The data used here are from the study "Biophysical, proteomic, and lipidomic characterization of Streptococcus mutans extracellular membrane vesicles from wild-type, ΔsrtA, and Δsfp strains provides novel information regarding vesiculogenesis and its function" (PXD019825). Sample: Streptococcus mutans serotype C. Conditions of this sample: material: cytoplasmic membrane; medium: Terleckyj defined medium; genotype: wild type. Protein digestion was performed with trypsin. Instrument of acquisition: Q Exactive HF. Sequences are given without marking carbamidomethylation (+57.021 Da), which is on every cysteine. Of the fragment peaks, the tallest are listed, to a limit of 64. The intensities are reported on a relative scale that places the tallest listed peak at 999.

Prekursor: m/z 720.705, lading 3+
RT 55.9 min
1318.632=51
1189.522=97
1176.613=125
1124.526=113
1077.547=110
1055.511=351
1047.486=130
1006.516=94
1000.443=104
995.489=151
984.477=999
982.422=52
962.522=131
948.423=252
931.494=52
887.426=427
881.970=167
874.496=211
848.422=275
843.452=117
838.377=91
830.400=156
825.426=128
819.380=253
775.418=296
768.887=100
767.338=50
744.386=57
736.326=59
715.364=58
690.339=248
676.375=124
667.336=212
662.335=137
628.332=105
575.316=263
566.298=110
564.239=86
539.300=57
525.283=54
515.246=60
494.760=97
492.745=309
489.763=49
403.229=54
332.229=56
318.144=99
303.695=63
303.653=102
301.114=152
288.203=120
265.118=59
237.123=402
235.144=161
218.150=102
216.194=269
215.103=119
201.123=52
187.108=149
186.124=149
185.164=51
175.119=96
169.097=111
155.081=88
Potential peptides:
* VDGKDLSKYVAPGYTYNAAK 99%
Modifications: none
Chemical formula: C98H150N24O31
Calculated mass: 2159.0899 Da
Explained intensity: 39%
Cleavages seen: 14 of 19
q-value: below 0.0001
Protein's organism: Streptococcus mutans
Neutral mass: 2159.093 Da
Explained peaks:
1318.632=51 none
1189.522=97 none
1176.613=125 b11
1124.526=113 none
1077.547=110 none
1055.511=351 y10
1047.486=130 none
1006.516=94 b9
1000.443=104 none
995.489=151 none
984.477=999 y9
982.422=52 none
962.522=131 none
948.423=252 none
931.494=52 none
887.426=427 y8
881.970=167 none
874.496=211 none
848.422=275 none
843.452=117 b8
838.377=91 none
830.400=156 y7
825.426=128 none
819.380=253 none
775.418=296 none
768.887=100 none
767.338=50 none
744.386=57 none
736.326=59 none
715.364=58 b7
690.339=248 none
676.375=124 none
667.336=212 y6
662.335=137 none
628.332=105 b6
575.316=263 none
566.298=110 y5
564.239=86 none
539.300=57 none
525.283=54 none
515.246=60 b5
494.760=97 b9-H2O++
492.745=309 y9++
489.763=49 none
403.229=54 y4
332.229=56 none
318.144=99 int PGY
303.695=63 none
303.653=102 none
301.114=152 none
288.203=120 none
265.118=59 none
237.123=402 none
235.144=161 none
218.150=102 y2
216.194=269 none
215.103=119 b2
201.123=52 y2-NH3
187.108=149 a2
186.124=149 none
185.164=51 none
175.119=96 none
169.097=111 none
155.081=88 none